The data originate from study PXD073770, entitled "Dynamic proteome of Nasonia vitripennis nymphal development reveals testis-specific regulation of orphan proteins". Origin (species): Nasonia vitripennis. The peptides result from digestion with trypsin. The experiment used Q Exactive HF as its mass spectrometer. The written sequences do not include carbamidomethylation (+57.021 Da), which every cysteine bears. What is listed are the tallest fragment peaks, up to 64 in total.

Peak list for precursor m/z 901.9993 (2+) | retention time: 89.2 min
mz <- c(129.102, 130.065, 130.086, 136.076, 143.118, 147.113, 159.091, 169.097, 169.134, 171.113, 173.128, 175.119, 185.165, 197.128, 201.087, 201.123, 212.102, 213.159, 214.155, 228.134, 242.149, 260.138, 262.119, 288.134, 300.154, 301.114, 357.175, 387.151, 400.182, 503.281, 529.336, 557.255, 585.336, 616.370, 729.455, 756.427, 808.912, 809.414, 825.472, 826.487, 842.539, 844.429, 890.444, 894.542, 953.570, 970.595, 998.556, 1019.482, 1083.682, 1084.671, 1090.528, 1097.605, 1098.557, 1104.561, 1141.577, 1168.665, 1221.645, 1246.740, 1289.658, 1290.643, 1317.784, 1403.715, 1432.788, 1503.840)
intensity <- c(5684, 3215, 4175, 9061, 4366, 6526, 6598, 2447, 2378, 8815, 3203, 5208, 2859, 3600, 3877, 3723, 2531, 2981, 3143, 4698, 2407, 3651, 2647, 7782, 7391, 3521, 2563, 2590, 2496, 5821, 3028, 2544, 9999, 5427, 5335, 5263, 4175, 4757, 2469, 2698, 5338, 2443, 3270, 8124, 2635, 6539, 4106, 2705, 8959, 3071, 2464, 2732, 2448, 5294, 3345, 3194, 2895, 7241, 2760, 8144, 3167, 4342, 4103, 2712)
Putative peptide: VAEADAYLQLLIDQIK
Certainty: 0.99
Calculated monoisotopic mass: 1801.9826 Da
Cleavages seen: 12 of 15
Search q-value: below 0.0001
Neutral mass: 1801.984 Da
Interpreted peaks: 136.076 immonium Y, 1083.682 y9, 171.113 b2, 300.154 b3, 1246.740 y10, 970.595 y8, 147.113 y1, 503.281 y4, 129.102 y1-18, 616.370 y5, 842.539 y7, 729.455 y6, 143.118 a2, 130.086 y1-17, 1432.788 y12, 1317.784 y11, 1503.840 y13, 953.570 y8-17, 387.151 internal AEAD, 357.175 internal IDQ, 557.255 b6